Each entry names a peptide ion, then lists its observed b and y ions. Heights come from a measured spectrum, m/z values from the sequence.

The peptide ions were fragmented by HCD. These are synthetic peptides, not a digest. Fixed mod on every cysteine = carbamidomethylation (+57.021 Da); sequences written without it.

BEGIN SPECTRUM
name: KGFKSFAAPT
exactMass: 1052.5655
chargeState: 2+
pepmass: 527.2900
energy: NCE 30
Mass,Relative intensity,assignment
120.066,4,y(1)
217.118,100,y(2)
288.155,6,y(3)
333.192,1,b(3)
419.235,2,b(8)(2+)
461.287,4,b(4)
467.761,11,b(9)(2+)
695.388,1,b(6)
766.425,8,b(7)
837.462,65,b(8)
925.478,2,y(9)
END SPECTRUM

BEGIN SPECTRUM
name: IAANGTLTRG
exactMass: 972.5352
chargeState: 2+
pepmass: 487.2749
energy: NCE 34
Mass,Relative intensity,assignment
185.128,66,b(2)
232.140,2,y(2)
256.166,7,b(3)
333.188,9,y(3)
446.272,15,y(4)
547.320,12,y(5)
604.341,33,y(6)
718.384,35,y(7)
789.421,100,y(8)
860.458,51,y(9)
END SPECTRUM

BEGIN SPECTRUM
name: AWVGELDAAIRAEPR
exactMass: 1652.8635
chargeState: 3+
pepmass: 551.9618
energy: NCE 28
Mass,Relative intensity,assignment
258.124,57,b(2)
272.172,18,y(2)
357.192,4,b(3)
442.259,8,y(8)(2+)
499.773,3,y(9)(2+)
556.315,9,y(10)(2+)
591.817,1,b(11)(2+)
620.836,7,y(11)(2+)
649.347,96,y(12)(2+)
698.881,100,y(13)(2+)
1026.526,3,b(10)
END SPECTRUM

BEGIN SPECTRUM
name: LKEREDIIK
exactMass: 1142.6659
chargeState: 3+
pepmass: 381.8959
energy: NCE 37
Mass,Relative intensity,assignment
147.113,80,y(1)
242.186,6,b(2)
260.197,20,y(2)
373.281,4,y(3)
386.203,27,b(6)(2+)
442.745,4,b(7)(2+)
451.751,7,y(7)(2+)
515.798,9,y(8)(2+)
771.400,100,b(6)
884.484,14,b(7)
902.494,4,y(7)
END SPECTRUM

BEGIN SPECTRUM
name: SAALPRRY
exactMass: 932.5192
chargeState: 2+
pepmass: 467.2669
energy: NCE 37
Mass,Relative intensity,assignment
159.076,89,b(2)
230.114,100,b(3)
296.172,10,y(4)(2+)
338.182,11,y(2)
343.198,4,b(4)
352.714,7,y(5)(2+)
376.730,10,b(7)(2+)
388.232,11,y(6)(2+)
423.751,11,y(7)(2+)
591.336,14,y(4)
596.352,10,b(6)
704.420,3,y(5)
775.457,5,y(6)
END SPECTRUM

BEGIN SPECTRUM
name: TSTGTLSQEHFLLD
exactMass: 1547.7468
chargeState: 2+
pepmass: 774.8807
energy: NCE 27
Mass,Relative intensity,assignment
189.087,42,b(2)
247.129,82,y(2)
347.156,12,b(4)
360.213,8,y(3)
448.204,11,b(5)
561.288,13,b(6)
595.278,28,b(11)(2+)
630.317,11,y(11)(2+)
644.340,22,y(5)
651.820,34,b(12)(2+)
680.841,22,y(12)(2+)
708.362,49,b(13)(2+)
773.383,12,y(6)
901.441,18,y(7)
988.473,100,y(8)
1101.557,45,y(9)
1189.548,18,b(11)
1202.605,16,y(10)
1259.627,54,y(11)
1302.632,47,b(12)
1360.674,23,y(12)
END SPECTRUM

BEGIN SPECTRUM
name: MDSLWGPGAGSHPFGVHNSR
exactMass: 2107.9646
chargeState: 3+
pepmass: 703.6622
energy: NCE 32
Mass,Relative intensity,assignment
175.119,6,y(1)
247.075,29,b(2)
262.151,3,y(2)
334.107,34,b(3)
376.194,6,y(3)
447.191,4,b(4)
457.236,8,y(8)(2+)
513.253,15,y(4)
525.765,5,y(9)(2+)
569.281,2,y(10)(2+)
597.792,9,y(11)(2+)
612.321,3,y(5)
633.310,9,y(12)(2+)
661.821,11,y(13)(2+)
669.343,13,y(6)
690.292,5,b(6)
710.347,66,y(14)(2+)
738.858,96,y(15)(2+)
787.344,1,b(7)
816.411,8,y(7)
831.898,44,y(16)(2+)
888.440,6,y(17)(2+)
913.464,100,y(8)
931.956,6,y(18)(2+)
989.469,4,y(19)(2+)
1050.523,12,y(9)
1137.555,4,y(10)
1194.576,12,y(11)
1265.613,2,y(12)
1322.635,4,y(13)
1419.688,3,y(14)
1476.709,3,y(15)
END SPECTRUM

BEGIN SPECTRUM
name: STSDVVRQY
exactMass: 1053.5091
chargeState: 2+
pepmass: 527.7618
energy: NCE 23
Mass,Relative intensity,assignment
182.081,13,y(1)
189.087,77,b(2)
276.119,2,b(3)
310.140,10,y(2)
332.692,2,y(5)(2+)
373.196,1,b(7)(2+)
391.146,21,b(4)
433.722,19,y(7)(2+)
437.225,9,b(8)(2+)
466.241,54,y(3)
484.246,10,y(8)(2+)
490.214,24,b(5)
565.309,78,y(4)
589.283,8,b(6)
664.378,26,y(5)
745.384,14,b(7)
779.405,25,y(6)
866.437,100,y(7)
873.442,11,b(8)
967.484,1,y(8)
END SPECTRUM

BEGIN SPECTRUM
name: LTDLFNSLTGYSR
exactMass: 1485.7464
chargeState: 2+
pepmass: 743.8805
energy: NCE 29
Mass,Relative intensity,assignment
175.119,8,y(1)
215.139,28,b(2)
262.151,14,y(2)
330.166,94,b(3)
425.214,5,y(3)
443.250,23,b(4)
482.236,31,y(4)
522.759,4,y(9)(2+)
579.301,3,y(10)(2+)
583.283,71,y(5)
590.318,10,b(5)
687.338,7,y(12)(2+)
696.367,32,y(6)
783.400,55,y(7)
791.393,6,b(7)
897.442,100,y(8)
904.477,3,b(8)
1044.511,96,y(9)
1157.595,17,y(10)
1272.622,38,y(11)
1373.670,6,y(12)
END SPECTRUM